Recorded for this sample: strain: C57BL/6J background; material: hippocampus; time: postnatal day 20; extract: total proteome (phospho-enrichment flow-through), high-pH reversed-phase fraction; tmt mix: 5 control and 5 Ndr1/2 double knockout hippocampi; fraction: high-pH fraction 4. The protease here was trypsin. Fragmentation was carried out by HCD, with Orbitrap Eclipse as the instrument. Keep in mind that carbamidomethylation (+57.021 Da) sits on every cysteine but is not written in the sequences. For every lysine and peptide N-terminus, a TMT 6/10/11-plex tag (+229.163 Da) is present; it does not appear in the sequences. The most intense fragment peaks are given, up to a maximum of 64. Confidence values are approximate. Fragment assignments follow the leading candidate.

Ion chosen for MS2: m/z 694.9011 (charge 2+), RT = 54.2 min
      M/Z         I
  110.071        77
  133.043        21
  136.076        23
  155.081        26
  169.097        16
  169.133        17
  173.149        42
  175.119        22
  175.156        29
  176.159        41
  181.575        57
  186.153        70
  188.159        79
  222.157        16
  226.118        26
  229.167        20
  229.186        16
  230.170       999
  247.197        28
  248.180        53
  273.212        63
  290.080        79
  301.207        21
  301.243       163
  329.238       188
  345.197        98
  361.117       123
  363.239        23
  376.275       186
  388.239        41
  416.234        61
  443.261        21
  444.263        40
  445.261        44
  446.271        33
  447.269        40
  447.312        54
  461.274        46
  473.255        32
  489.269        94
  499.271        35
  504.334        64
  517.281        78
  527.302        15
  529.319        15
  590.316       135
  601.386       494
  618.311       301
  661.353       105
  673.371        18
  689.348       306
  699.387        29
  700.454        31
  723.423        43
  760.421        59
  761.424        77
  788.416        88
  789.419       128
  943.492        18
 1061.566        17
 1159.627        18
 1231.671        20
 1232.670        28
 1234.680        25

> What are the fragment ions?
imm. C(cam): 133.043
int PG: 155.081
int PGA: 226.118
whole tag: 230.170
int CE: 290.080
a1: 301.243
b1: 329.238
int CEA: 361.117
y1: 376.275
y2: 447.312
a2: 461.274
b2: 489.269
y3: 504.334
a3: 590.316
y4: 601.386
b3: 618.311
a4: 661.353
b4: 689.348
y5: 700.454
a5: 760.421
b5: 788.416

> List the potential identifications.
VCEAVPGAK (near certain, 99%)

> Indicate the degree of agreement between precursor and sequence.
Calculated m/z 694.9022 implies an error of -1.6 ppm.

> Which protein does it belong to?
SHC-transforming protein 1 (Shc1, P98083), residues 195 to 203; it is shared, with other genes numbering 1.

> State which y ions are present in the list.
y1, y2, y3, y4 and y5.